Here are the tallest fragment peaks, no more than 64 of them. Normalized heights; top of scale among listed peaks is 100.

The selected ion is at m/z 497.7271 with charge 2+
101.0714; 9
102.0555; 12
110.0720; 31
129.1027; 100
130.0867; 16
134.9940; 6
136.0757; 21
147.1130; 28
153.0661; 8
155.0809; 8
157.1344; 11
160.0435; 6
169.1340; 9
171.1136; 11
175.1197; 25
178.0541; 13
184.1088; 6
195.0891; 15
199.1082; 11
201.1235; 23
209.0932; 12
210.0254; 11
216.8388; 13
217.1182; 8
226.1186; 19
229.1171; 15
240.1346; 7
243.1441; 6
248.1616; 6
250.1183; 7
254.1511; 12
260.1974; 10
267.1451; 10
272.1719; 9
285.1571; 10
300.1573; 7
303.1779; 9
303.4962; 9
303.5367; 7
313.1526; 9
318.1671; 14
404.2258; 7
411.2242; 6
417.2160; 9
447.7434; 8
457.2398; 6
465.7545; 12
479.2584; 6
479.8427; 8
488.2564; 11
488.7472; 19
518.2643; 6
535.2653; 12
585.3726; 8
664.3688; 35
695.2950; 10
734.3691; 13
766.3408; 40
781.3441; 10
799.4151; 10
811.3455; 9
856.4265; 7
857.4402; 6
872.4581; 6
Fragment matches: 175.1197 y1 +R | 404.2258 y4 +SAA | 535.2653 y5 +M | 695.2950 y6 +C[Carbamidomethyl] | 766.3408 y7 +A | 229.1171 b2 +VE | 300.1573 b3 +A | 201.1235 a2 | 102.0555 Imm-E
Top candidate: VEAC[Carbamidomethyl]MSAAR
Confidence in the match: 99%
Modified residues: carbamidomethylation on C4; Molecular formula: C38H67N13O14S2; Calculated mass: 993.4372 Da; Bond coverage: 5 of 8; Precursor neutral mass: 993.440 Da

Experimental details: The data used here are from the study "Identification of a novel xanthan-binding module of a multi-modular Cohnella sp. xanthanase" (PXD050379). Organism of origin: Cohnella sp. Sample details: strain: 56 VKM B-36720; genome: JAZDQE000000000; material: culture supernatant (secretome); extract: in-gel tryptic digest. Protease: trypsin. Run on Q Exactive HF, fragmented with HCD.